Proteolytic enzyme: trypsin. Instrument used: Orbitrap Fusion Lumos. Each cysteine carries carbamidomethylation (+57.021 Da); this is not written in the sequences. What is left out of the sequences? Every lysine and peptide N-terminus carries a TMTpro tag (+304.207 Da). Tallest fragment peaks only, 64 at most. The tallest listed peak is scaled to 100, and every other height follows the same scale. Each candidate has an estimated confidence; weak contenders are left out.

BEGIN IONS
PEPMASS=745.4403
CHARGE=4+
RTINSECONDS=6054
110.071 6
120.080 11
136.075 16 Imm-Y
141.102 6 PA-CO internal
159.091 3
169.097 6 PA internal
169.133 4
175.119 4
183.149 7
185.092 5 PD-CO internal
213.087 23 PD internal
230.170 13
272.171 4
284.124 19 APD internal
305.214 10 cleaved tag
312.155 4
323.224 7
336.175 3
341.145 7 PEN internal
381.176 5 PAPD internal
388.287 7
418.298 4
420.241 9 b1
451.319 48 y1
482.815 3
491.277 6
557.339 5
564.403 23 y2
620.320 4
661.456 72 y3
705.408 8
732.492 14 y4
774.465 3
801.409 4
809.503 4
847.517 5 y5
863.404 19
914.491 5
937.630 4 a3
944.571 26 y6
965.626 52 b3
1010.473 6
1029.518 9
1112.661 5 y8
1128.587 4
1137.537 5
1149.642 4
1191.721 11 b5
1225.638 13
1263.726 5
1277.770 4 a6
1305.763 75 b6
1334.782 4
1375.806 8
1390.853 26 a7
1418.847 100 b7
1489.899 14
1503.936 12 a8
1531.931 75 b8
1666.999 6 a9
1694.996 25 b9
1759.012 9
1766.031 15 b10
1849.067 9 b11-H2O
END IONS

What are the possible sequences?
DLKPENLLYATPAPDAPLK
Chance of being right: 99%

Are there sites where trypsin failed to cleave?
It has none.

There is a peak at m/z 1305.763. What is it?
m/z 1305.763 corresponds to b6, i.e. the first 6 residues (DLKPEN), charge 1+.

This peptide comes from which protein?
Calcium/calmodulin-dependent protein kinase type IV (Camk4, P08414), residues 160 to 178.

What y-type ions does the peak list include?
y1, y2, y3, y4, y5, y6 and y8.